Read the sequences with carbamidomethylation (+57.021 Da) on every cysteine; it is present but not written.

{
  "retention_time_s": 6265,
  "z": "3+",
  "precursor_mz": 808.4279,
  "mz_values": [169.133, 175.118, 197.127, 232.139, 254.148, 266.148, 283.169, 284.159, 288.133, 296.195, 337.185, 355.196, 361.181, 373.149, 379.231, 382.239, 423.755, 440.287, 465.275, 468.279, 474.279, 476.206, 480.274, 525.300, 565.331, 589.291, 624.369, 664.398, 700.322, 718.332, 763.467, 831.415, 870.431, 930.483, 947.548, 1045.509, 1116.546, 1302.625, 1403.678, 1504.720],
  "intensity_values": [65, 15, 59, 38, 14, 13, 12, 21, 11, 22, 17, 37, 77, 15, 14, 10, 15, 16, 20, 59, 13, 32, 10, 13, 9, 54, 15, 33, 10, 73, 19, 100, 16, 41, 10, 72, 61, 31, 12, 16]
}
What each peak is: 175.12 [y(1)+ +R]; 232.14 [y(2)+ +G]; 361.18 [y(3)+ +E]; 476.21 [y(4)+ +D]; 589.29 [y(5)+ +L]; 718.33 [y(6)+ +E]; 831.42 [y(7)+ +I]; 930.48 [y(8)+ +V]; 1045.51 [y(9)+ +D]; 1116.55 [y(10)+ +A]; 1302.63 [y(11)+ +W]; 1403.68 [y(12)+ +T]; 1504.72 [y(13)+ +T]; 254.15 [b(3)+ +GVP]; 624.37 [b(7)+]; 700.32 [y(6)-H2O+]; 169.13 [int(VP-CO)]; 197.13 [int(VP)]; 266.15 [int(PVS-H2O)]; 284.16 [int(PVS)]; 288.13 [int(TW)]; 296.20 [int(VPV)]; 355.20 [int(PVSA)]; 373.15 [int(WAD)]; 468.28 [int(PVSAL)]; 565.33 [int(PVSALP)]
Best match: GVPVSALPVVTTWADVIELDEGR
Posterior probability: 99%
Monoisotopic mass: 2422.2744 Da
Share of listed intensity explained: 82%
Backbone bonds with an ion: 15 of 22
Protein match: DUF5069 domain-containing protein (NITMOv2_3723, A0A0K2GGM7)
Protein positions: 121-143
Measured neutral mass: 2422.262 Da
Stretches of unproven order: G1-P3, V4-L7, P8-V10

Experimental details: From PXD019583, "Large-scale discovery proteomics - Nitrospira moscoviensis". The material is from Nitrospira moscoviensis. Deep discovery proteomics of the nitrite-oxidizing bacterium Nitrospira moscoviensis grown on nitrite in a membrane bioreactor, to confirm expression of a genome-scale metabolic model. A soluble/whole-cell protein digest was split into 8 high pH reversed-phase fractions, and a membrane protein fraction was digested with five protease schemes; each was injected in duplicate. Recorded for this sample: run type: fraction series; strain: M-1; genome: NZ_CP011801.1; material: cells; medium: NOB mineral salts medium with nitrite; setting: membrane bioreactor, steady state; extract: soluble protein fraction, high pH reversed-phase fractionated; fraction: high pH fraction 6. The peptides result from digestion with trypsin. Spectrometer: Q Exactive.